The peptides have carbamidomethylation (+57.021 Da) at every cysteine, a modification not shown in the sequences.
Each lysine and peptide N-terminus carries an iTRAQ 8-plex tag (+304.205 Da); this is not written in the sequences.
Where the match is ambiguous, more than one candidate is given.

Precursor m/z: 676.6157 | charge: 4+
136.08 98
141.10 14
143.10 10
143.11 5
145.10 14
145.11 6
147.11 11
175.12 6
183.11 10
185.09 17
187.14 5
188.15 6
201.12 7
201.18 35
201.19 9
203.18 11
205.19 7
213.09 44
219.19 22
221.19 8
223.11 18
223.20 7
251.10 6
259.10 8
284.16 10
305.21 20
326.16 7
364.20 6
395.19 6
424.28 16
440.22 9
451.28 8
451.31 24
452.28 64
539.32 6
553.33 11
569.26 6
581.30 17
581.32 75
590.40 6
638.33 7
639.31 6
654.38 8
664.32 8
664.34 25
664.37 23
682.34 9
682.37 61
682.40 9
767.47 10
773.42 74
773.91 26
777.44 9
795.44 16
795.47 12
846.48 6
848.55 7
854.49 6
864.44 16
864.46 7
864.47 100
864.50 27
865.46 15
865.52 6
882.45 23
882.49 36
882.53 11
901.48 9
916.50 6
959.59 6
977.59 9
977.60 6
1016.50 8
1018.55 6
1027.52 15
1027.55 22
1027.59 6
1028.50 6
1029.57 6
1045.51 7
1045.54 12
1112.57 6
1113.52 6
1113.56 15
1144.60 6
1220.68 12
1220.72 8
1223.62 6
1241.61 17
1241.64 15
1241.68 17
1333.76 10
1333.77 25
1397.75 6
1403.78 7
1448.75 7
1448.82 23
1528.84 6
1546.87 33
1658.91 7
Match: FETLSYLPDLNEEQLRK - 99%
Modifications: only the fixed ones; Chemical formula: C108[13C]14H195N29[15N]2O37; Precursor error: -14.9 ppm; Matched intensity: 53%; Bond coverage: 13 of 16; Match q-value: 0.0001; Source protein: Ribulose bisphosphate carboxylase small subunit, chloroplastic (RBCS, A0A444X9E1); Protein positions: 70-86; Order taken from the database: N11-E12, Q14-R16
Peak annotations:
  136.08 imm. Y
  183.11 int LS-H2O
  185.09 int PD-CO
  201.12 int LS
  213.09 int PD
  223.11 int SY-CO
  251.10 int SY
  305.21 cleaved tag
  424.28 a1+
  451.31 y1+
  452.28 b1+
  553.33 a2+
  581.32 b2+
  590.40 y2-NH3+
  654.38 a3+
  682.37 b3+
  773.42 y10++
  777.44 b4-H2O+
  795.44 b4+
  848.55 y4+
  854.49 a5+
  864.47 b5-H2O+
  882.49 b5+
  959.59 y5-H2O+
  977.60 y5+
  1027.55 b6-H2O+
  1045.54 b6+
  1220.68 y7+
  1333.77 y8+
  1448.82 y9+
  1528.84 y10-NH3+
  1658.91 y11+

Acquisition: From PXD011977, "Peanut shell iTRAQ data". organism=Arachis hypogaea. Experimental condition: run type: fraction series; material: shell; extract: high-pH reversed-phase peptide fraction; itraq channels: mixed treatment conditions. The protein sample was treated with trypsin for digestion. Instrument | TripleTOF 5600.